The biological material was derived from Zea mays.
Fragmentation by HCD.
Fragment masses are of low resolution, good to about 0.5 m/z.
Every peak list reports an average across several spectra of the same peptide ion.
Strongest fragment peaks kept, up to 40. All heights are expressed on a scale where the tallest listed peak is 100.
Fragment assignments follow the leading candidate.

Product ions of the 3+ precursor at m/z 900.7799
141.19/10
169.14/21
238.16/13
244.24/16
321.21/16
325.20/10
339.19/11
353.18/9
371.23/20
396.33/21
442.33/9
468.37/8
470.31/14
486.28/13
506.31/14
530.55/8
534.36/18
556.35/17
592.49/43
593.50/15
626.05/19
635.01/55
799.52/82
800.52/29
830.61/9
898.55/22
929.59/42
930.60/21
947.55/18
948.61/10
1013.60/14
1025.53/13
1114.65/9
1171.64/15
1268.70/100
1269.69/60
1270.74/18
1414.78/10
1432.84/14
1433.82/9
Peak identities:
| m/z | ion |
|---|---|
| 244.24 | y2 |
| 799.52 | y7 |
| 898.55 | y8 |
| 1013.60 | y9 |
| 1114.65 | y10 |
| 1171.64 | y11 |
| 1268.70 | y12 |
| 635.01 | y12²⁺ |
| 947.55 | b9 |
| 1432.84 | b14 |
| 534.36 | b5-H2O |
| 830.61 | b8-H2O |
| 929.59 | b9-H2O |
| 1414.78 | b14-H2O |
| 800.52 | y7 iso1 |
| 948.61 | b9 iso1 |
| 1269.69 | y12 iso1 |
| 1433.82 | b14 iso1 |
Top hit: EPEPVKPAVPASTEPGTDVPAEEEPK - 90%
Molecular formula: C118H186N28O44
Calculated monoisotopic mass: 2699.3178 Da
Bond coverage: 8 of 25
Residues the ladder does not order: E1-V9, P10-E14, P20-E24, P25-K26